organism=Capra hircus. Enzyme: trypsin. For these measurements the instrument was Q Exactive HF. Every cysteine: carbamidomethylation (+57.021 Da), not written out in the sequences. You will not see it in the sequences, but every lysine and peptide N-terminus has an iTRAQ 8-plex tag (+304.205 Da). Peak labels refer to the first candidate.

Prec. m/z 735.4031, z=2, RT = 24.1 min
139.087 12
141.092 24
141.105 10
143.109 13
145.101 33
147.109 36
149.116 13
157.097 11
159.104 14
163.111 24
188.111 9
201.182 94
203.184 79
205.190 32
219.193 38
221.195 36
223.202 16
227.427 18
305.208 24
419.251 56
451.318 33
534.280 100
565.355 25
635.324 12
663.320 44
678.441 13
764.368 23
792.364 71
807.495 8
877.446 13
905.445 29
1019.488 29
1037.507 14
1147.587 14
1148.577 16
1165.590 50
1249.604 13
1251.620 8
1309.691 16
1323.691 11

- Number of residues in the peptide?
  7 residues long.

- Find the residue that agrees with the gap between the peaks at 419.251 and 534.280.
  The interval measures 115.029 and matches aspartate (D), residue mass 115.027.

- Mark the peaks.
  y1 at 451.32; y2 at 565.36; y3 at 678.44; b1 at 419.25; b2 at 534.28; b3 at 663.32; b4 at 792.36; b5 at 905.45; b6 at 1019.49; a3 at 635.32; a4 at 764.37; a5 at 877.45; whole tag at 305.21

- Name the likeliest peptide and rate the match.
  {"NDEELNK": "99%"}

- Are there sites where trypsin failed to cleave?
  There are none.

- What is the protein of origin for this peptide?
  Histone H2A (A0A8C2S402), residues 138 to 144 (other genes whose proteins hold it: 19).

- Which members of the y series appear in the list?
  y1, y2 and y3.

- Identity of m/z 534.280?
  The ion b2 accounts for m/z 534.280: the first 2 residues (ND), charge 1+.